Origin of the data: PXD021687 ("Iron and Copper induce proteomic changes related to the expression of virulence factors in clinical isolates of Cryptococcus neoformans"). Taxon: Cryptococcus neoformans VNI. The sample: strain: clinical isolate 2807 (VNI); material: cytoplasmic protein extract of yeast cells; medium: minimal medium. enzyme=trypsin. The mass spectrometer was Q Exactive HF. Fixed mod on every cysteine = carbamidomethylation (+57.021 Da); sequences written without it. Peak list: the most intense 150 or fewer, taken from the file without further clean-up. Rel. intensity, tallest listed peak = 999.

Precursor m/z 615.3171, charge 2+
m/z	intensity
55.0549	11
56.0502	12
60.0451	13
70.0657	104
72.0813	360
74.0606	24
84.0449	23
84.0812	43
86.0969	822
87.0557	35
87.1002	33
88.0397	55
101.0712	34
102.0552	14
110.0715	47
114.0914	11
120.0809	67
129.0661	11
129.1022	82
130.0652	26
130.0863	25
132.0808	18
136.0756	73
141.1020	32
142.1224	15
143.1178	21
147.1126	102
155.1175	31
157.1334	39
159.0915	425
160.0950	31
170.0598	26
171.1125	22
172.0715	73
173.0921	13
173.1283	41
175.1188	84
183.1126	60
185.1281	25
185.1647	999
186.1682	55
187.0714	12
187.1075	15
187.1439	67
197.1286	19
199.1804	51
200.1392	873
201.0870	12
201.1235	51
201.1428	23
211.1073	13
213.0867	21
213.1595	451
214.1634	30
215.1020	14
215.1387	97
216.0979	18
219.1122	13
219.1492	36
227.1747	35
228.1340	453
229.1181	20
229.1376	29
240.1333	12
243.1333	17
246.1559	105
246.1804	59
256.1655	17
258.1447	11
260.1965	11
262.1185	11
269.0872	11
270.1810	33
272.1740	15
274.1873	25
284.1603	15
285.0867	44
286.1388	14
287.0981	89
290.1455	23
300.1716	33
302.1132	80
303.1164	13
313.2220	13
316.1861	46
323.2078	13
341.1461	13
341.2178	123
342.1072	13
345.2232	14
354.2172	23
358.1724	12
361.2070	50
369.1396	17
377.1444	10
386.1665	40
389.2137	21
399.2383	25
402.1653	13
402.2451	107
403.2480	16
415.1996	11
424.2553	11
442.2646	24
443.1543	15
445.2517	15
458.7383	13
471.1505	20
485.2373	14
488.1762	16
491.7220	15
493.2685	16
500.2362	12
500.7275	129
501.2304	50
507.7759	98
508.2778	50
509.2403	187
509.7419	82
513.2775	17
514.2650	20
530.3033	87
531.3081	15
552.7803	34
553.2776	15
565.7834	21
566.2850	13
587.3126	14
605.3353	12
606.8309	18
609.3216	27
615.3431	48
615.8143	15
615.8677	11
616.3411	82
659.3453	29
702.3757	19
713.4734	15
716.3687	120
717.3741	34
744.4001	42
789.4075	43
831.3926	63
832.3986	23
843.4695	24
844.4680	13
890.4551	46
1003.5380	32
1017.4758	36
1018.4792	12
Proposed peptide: VIWDGEQGVAR
Posterior probability: 99%
Alternatives: n/a
Calculated mass: 1228.6200 Da; Mass error: -0.3 ppm; Bond coverage: 10 of 10; Protein: Right handed beta helix domain-containing protein (CNAG_01172, J9VL58); Taxon: Cryptococcus neoformans; Measured neutral mass: 1228.620 Da
Peak labels: immonium V at 72.0813 | immonium E-H2O at 84.0449 | immonium L/I at 86.0969 | immonium L/I 13C at 87.1002 | immonium D at 88.0397 | immonium Q at 101.0712 | immonium E at 102.0552 | int. VA-CO at 143.1178 | immonium W at 159.0915 | immonium W 13C at 160.0950 | int. VA at 171.1125 | y1+ at 175.1188 | a2+ at 185.1647 | a2+ 13C at 186.1682 | int. GE at 187.0714 | b2+ at 213.1595 | b2+ 13C at 214.1634 | int. GVA at 228.1340 | int. GVA 13C at 229.1376 | y2+ at 246.1559 | int. IW-CO at 272.1740 | int. IW at 300.1716 | int. WD at 302.1132 | int. WD 13C at 303.1164 | y3+ at 345.2232 | b3+ at 399.2383 | y4+ at 402.2451 | y4+ 13C at 403.2480 | int. IWD at 415.1996 | int. WDGE at 488.1762 | y9-H2O++ at 500.2362 | y9-NH3++ at 500.7275 | y9-NH3++ 13C at 501.2304 | y9++ at 509.2403 | y9++ 13C at 509.7419 | y5-NH3+ at 513.2775 | b4+ at 514.2650 | y5+ at 530.3033 | y5+ 13C at 531.3081 | y10++ at 565.7834 | y10++ 13C at 566.2850 | y6+ at 659.3453 | y7+ at 716.3687 | y7+ 13C at 717.3741 | y8+ at 831.3926 | y8+ 13C at 832.3986 | y9+ at 1017.4758 | y9+ 13C at 1018.4792